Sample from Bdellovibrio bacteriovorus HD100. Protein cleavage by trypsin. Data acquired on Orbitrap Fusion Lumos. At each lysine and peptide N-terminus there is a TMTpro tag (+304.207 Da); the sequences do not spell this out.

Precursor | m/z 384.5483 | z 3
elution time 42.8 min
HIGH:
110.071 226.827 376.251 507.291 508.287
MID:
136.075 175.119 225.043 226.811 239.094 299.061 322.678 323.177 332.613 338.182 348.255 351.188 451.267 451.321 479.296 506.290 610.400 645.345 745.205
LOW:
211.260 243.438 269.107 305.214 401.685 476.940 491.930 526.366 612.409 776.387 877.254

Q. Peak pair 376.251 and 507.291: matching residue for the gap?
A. The step is 131.040; methionine (M) has residue mass 131.040 and matches it.

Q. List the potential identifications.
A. AMHGLYR, probability 0.99

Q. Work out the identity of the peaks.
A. 175.119 -> y1+ | 338.182 -> y2+ | 451.267 -> y3+ | 508.287 -> y4+ | 645.345 -> y5+ | 323.177 -> y5++ | 776.387 -> y6+ | 376.251 -> b1+ | 507.291 -> b2+ | 322.678 -> b3++ | 351.188 -> b4++ | 348.255 -> a1+ | 479.296 -> a2+ | 269.107 -> internal MH | 110.071 -> Imm-H | 136.075 -> Imm-Y | 305.214 -> tag ion

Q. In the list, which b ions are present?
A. b1, b2, b3 and b4.